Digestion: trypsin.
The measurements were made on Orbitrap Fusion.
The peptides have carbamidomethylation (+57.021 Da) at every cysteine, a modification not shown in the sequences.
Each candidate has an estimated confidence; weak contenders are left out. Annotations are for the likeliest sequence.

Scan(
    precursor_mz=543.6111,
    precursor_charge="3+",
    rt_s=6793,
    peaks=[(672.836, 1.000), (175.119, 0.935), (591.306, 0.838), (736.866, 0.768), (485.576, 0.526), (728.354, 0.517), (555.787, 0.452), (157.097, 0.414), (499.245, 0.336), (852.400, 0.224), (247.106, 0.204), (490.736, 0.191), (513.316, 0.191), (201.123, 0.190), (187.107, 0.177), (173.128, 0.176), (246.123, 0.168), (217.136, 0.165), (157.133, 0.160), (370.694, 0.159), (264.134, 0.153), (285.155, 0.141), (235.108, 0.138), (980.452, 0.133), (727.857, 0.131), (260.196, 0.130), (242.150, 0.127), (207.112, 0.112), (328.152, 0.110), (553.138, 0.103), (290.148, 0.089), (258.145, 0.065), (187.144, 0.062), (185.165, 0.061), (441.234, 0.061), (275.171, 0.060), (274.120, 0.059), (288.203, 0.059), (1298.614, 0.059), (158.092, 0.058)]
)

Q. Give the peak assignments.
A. b2 at 157.097; y1-NH3 at 158.092; y1 at 175.119; internal YA-CO at 207.112; internal YA at 235.108; internal LQ at 242.150; b3 at 285.155; y2 at 290.148; y5++ at 370.694; y7-NH3++ at 490.736; y7++ at 499.245; y8++ at 555.787; y9++ at 591.306; y10++ at 672.836; b12++ at 727.857; y11-NH3++ at 728.354; y11++ at 736.866; y6-NH3 at 852.400; y7-NH3 at 980.452

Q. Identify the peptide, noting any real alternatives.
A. GVQYALQEFFRDR
How sure: 99%

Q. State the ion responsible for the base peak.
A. m/z 672.836 is identified as y10++, representing the last 10 residues (YALQEFFRDR), charge 2+.